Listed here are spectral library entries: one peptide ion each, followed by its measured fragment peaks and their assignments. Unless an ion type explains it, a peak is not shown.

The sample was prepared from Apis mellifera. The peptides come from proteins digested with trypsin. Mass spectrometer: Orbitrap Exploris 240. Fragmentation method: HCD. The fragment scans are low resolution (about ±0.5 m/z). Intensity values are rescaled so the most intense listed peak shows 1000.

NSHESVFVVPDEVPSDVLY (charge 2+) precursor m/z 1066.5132
(185.21,535) (b2-NH3);
(295.31,354) (y2);
(321.21,210) (b3-H2O);
(339.21,445) (b3);
(468.26,756) (b4);
(537.29,315) (b5-H2O);
(538.28,327) (b5-NH3);
(555.25,548) (b5);
(626.38,255) (a6);
(636.36,973) (b6-H2O);
(654.34,772) (b6);
(693.42,474) (y6);
(784.36,271) (b7-NH3);
(801.41,1000) (b7);
(882.48,218) (b8-H2O);
(883.46,263) (b8-NH3);
(900.50,964) (b8);
(982.47,313) (b9-NH3);
(983.53,227) (b9-NH3 M+1);
(999.57,766) (b9)
Confidence: 99%